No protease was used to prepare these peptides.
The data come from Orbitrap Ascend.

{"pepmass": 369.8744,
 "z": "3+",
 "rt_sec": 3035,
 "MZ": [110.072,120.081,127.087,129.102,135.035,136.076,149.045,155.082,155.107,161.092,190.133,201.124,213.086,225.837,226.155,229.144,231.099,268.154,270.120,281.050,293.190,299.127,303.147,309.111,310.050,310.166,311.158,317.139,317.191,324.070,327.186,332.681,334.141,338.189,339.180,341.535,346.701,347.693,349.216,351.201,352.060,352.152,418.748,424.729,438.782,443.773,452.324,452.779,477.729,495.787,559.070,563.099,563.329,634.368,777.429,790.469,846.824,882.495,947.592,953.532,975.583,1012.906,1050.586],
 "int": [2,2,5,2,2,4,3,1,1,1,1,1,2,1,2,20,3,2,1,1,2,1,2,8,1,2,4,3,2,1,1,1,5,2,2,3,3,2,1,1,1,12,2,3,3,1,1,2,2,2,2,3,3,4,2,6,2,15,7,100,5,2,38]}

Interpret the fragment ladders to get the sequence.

Precursor at m/z 369.8744 and 3+, hence neutral mass 1106.601 Da.

y series (read from the C-terminus; start 19.018, water plus a proton):
y2 161.092: +142.074 = possibly A + A
y? 563.329: +402.237 = a stretch of undetermined residues
y? 634.368: +71.039 = A
y? 790.469: +156.101 = R
y? 953.532: +163.063 = Y
y? 1050.586: +97.054 = P
Last y ion to MH+: 57.02 = G

Putting the steps together: GPYRA[402.237 Da][142.074 Da]. This is not a full sequence.

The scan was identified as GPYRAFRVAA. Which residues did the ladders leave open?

FRV weighs 402.238, for the gap of 402.237.
AA weighs 142.074, for the gap of 142.074.
Total: 1106.599 Da calculated, 1106.601 Da from the precursor.

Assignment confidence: confident
Matched peaks:
120.081,Imm-F
127.087,a2
136.076,Imm-Y
155.082,b2
161.092,y2
424.729,b7²⁺
563.329,y5
634.368,y6
790.469,y7
953.532,y8
1050.586,y9